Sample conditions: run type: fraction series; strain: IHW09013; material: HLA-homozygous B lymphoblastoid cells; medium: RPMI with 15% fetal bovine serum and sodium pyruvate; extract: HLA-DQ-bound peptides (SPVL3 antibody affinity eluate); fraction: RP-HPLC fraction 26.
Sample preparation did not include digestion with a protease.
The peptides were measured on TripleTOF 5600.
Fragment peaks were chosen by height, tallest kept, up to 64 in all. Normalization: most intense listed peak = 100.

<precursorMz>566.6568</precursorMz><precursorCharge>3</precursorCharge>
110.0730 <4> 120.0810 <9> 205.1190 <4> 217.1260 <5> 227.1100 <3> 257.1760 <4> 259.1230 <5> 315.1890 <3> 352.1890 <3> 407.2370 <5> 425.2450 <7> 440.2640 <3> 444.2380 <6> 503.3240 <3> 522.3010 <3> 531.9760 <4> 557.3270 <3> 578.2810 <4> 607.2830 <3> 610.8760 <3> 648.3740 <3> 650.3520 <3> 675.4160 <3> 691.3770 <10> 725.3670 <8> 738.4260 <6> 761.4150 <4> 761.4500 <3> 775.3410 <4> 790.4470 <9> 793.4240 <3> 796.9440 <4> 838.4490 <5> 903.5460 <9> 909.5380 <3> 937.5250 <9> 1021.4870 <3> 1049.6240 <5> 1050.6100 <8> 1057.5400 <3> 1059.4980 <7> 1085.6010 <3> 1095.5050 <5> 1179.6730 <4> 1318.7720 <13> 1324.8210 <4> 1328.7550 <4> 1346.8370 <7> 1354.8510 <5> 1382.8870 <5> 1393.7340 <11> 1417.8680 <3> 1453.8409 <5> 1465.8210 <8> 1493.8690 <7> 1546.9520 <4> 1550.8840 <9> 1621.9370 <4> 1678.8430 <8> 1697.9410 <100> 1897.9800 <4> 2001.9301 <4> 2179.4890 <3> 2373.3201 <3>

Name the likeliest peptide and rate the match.
1. FPEITHIVIKESVVS [confident, 99%]

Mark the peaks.
205.1190 [y2], 648.3740 [y6], 761.4500 [y7], 1324.8210 [y12], 1453.8409 [y13], 1550.8840 [y14], 725.3670 [b6], 838.4490 [b7], 937.5250 [b8], 1050.6100 [b9], 1493.8690 [b13], 796.9440 [b14^2+], 227.1100 [b2-H2O], 738.4260 [b13-H2O^2+], 217.1260 [a2], 909.5380 [a8], 691.3770 [int PEITHI], 110.0730 [imm H], 120.0810 [imm F]

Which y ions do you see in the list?
y2, y6, y7, y12, y13 and y14.